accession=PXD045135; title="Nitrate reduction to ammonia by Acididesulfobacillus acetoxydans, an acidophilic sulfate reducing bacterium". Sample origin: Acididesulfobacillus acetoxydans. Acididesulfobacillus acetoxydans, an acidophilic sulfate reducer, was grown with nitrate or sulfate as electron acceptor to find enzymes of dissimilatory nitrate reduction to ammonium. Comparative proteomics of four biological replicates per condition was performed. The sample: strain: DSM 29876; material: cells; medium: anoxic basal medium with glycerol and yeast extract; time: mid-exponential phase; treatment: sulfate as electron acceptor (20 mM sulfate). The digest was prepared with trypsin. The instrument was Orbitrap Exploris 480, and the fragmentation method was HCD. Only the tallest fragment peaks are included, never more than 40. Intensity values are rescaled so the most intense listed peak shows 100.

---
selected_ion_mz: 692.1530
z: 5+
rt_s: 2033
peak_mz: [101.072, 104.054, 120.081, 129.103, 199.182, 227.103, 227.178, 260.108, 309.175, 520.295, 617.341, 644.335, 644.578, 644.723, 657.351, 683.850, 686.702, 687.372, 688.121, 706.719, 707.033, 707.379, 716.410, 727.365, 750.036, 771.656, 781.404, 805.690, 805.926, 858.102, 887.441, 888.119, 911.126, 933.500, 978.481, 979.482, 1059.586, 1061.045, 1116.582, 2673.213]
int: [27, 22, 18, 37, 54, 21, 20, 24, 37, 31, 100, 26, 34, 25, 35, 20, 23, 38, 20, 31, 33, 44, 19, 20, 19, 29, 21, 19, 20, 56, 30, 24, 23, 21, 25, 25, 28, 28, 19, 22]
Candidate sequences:
1. LIQDQEASPEVQGMFKHLEEDKGMVPPTFR [probable]
PTMs: none | Theoretical neutral mass: 3455.6854 Da | Mass error: +12.5 ppm | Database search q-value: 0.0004 | Source protein: Alkylhydroperoxidase AhpD core domain protein (DEACI_1456, A0A8S0Y323) | Neutral mass: 3455.729 Da
Identified fragments: {"y5": 617.34, "y22^3+": 858.10, "a2": 199.18, "y5^2+": 309.18, "y18^3+": 707.03, "y4": 520.30, "y8-NH3": 887.44, "Imm-Q": 101.07, "y16^3+": 644.34, "Imm-M": 104.05, "b2": 227.18, "b6": 727.37, "y6": 716.41, "Imm-F": 120.08}